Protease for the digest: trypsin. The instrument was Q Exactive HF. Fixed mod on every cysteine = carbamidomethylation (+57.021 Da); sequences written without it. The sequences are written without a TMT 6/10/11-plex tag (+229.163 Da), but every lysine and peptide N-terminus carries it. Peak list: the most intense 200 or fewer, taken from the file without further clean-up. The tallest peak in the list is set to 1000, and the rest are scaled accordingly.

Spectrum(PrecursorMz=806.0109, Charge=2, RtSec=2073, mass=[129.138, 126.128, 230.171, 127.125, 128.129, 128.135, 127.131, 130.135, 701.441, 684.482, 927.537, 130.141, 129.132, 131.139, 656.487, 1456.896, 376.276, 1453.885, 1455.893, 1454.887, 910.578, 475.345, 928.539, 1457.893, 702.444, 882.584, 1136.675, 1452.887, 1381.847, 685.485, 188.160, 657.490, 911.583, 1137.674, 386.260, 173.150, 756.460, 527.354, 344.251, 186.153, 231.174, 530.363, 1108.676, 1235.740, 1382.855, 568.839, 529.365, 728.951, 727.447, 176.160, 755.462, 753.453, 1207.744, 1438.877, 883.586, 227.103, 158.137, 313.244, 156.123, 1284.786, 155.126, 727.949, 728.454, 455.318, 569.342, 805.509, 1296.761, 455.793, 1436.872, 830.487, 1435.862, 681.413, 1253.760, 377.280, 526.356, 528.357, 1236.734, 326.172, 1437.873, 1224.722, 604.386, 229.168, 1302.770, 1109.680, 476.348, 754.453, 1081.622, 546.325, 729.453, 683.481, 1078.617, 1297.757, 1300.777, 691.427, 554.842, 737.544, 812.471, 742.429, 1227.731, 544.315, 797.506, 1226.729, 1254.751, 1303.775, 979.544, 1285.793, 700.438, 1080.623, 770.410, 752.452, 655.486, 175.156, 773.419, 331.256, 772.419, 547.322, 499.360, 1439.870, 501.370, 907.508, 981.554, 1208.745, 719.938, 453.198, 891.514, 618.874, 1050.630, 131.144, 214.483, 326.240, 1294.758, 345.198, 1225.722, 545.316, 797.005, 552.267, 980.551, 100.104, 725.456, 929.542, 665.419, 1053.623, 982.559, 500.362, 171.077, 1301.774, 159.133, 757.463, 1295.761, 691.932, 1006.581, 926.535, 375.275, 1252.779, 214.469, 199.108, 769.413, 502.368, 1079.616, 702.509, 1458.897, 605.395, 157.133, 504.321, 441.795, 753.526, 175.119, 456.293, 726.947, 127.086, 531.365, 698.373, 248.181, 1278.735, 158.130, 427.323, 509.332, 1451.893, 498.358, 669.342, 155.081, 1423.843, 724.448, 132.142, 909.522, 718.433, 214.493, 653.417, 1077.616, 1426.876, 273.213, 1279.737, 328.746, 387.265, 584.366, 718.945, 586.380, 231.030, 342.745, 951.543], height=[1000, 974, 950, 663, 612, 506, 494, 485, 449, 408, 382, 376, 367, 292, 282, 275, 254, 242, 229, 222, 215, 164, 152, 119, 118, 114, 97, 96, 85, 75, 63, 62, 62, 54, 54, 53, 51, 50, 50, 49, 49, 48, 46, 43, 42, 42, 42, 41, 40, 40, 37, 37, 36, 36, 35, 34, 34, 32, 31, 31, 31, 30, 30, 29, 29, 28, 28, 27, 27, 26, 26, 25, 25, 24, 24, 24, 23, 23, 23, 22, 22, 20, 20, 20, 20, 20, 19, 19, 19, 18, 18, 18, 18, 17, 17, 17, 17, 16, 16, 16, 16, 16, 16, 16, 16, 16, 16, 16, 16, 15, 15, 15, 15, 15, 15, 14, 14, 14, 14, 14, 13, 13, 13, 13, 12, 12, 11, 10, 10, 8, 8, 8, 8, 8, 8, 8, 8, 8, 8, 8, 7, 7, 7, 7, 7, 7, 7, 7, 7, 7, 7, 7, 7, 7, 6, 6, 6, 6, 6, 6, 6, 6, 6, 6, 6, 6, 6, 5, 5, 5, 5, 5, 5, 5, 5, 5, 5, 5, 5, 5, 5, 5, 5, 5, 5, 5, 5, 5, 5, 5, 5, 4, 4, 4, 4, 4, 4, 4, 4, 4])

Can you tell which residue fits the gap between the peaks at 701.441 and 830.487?
Gap of 129.046 observed, consistent with residue mass 129.043 for glutamate (E).

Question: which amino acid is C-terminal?
K, lysine.

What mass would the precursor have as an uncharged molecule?
Multiplying (m/z − 1.00728) by 2 gives a neutral mass of 1610.007 Da.

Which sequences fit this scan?
PKPEPEVK, 99%

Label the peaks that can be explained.
ion	m/z
y_1	376.28
y_2	475.35
y_3	604.39
y_4	701.44
y_5	830.49
y_6	927.54
y_7	1284.79
b_2	684.48
b_4	910.58
b_4(2+)	455.79
b_5(2+)	504.32
b_6	1136.68
b_6(2+)	568.84
b_7	1235.74
y_3-18	586.38
y_5-18	812.47
y_6-18	909.52
a_2	656.49
a_4	882.58
a_6	1108.68
a_7	1207.74
p-18(2+)	797.01
int. PE-28	199.11
int. PE	227.10
int. PEV	326.17
int. KP-28	427.32
int. PEPE	453.20
int. KP	455.32
int. PEPEV	552.27
int. KPE	584.37
int. KPEP	681.41
cleaved tag	230.17
reporter ion	126.13
reporter ion	127.13
reporter ion	127.13
reporter ion	128.13
reporter ion	128.14
reporter ion	129.13
reporter ion	129.14
reporter ion	130.14
reporter ion	130.14
reporter ion	131.14
reporter ion	131.14
reporter ion M+1	132.14
cleaved tag M+1	231.17
y_1 M+1	377.28
b_4(2+) M+1	456.29
y_2 M+1	476.35
b_6(2+) M+1	569.34
y_3 M+1	605.40
a_2 M+1	657.49
b_2 M+1	685.49
y_4 M+1	702.44
a_4 M+1	883.59
b_4 M+1	911.58
y_6 M+1	928.54
y_6 M+2	929.54
a_6 M+1	1109.68
b_6 M+1	1137.67
a_7 M+1	1208.75
b_7 M+1	1236.73
y_7 M+1	1285.79